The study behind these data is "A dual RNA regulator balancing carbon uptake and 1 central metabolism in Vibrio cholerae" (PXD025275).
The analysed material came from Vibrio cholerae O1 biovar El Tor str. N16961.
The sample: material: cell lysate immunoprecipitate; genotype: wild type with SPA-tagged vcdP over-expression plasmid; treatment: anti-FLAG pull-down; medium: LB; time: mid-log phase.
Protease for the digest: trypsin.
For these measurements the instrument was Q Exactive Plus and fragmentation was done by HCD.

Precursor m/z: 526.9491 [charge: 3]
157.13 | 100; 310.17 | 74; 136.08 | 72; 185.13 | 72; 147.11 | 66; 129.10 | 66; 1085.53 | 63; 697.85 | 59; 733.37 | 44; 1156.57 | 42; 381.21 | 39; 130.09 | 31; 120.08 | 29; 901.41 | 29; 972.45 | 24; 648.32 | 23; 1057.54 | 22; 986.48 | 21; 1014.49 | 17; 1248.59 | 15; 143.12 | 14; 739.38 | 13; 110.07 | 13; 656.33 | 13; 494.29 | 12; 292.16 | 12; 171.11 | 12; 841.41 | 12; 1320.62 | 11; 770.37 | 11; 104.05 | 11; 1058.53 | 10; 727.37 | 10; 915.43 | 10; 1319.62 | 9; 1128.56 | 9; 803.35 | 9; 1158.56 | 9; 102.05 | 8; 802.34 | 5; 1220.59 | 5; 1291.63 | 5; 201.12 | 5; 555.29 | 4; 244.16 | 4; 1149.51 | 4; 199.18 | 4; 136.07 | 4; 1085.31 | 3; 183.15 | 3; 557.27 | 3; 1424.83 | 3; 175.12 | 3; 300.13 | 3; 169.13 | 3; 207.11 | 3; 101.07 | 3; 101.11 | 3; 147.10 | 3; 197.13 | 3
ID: IAVADRVDNMLAYK, moderate, 70%; or LAVADRVDNMLAYK, very weak, 30%
The I/L forms fit the peaks equally well.
Ions assigned under the best match: 101.11 [immonium K] | 104.05 [immonium M] | 129.10 [y1-H2O] | 130.09 [y1-NH3] | 136.08 [immonium Y] | 143.12 [int(AV-CO)] | 147.11 [y1] | 157.13 [a2] | 171.11 [int(AV)] | 185.13 [b2] | 292.16 [y2-H2O] | 310.17 [y2] | 381.21 [y3] | 494.29 [y4] | 555.29 [y9++] | 648.32 [y11++] | 697.85 [y12++] | 733.37 [y13++] | 739.38 [y6] | 1057.54 [a10] | 1085.53 [b10]